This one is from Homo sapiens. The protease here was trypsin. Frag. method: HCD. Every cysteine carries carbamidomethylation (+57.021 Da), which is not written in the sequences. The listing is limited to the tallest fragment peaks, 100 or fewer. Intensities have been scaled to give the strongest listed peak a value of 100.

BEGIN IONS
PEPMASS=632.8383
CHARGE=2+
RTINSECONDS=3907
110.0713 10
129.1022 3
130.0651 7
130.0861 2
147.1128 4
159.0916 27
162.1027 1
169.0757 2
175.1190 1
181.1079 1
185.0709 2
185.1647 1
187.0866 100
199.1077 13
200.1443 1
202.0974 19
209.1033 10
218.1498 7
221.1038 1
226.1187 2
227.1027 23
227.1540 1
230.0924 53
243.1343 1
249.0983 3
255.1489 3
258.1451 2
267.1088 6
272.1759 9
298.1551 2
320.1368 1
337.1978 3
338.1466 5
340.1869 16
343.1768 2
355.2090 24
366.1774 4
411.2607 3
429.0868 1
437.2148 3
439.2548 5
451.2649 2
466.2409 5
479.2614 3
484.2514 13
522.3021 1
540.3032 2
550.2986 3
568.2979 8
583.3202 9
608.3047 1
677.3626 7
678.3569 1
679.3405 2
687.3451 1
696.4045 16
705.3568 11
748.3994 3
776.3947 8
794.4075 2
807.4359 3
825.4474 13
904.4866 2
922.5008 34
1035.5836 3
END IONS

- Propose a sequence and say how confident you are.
  (+43.01)-WLPELVEHAK
Confidence: almost certain, 99%
Lower-ranked matches: n/a

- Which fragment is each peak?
  147.1128 = y1, 218.1498 = y2, 355.2090 = y3, 484.2514 = y4, 583.3202 = y5, 696.4045 = y6, 825.4474 = y7, 922.5008 = y8, 1035.5836 = y9, 230.0924 = b1, 343.1768 = b2, 129.1022 = y1-H2O, 130.0861 = y1-NH3, 337.1978 = y3-H2O, 466.2409 = y4-H2O, 807.4359 = y7-H2O, 904.4866 = y8-H2O, 202.0974 = a1, 181.1079 = int(HA-CO), 199.1077 = int(PE-CO), 209.1033 = int(HA), 227.1027 = int(PE), 243.1343 = int(EL), 249.0983 = int(EH-H2O), 267.1088 = int(EH), 320.1368 = int(EHA-H2O), 338.1466 = int(EHA), 340.1869 = int(LPE), 366.1774 = int(VEH), 437.2148 = int(VEHA), 439.2548 = int(PELV), 479.2614 = int(LVEH), 568.2979 = int(PELVE), 705.3568 = int(PELVEH), 110.0713 = imm H, 159.0916 = imm W

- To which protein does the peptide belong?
  Methylmalonate-semialdehyde/malonate-semialdehyde dehydrogenase [acylating], mitochondrial (ALDH6A1, Q02252), residues 332 to 341.

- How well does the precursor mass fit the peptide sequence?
  Theoretical m/z = 632.8379, thus error = +0.7 ppm.

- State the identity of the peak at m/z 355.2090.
  m/z 355.2090 is due to y3, that is, the last 3 residues (HAK), charge 1+.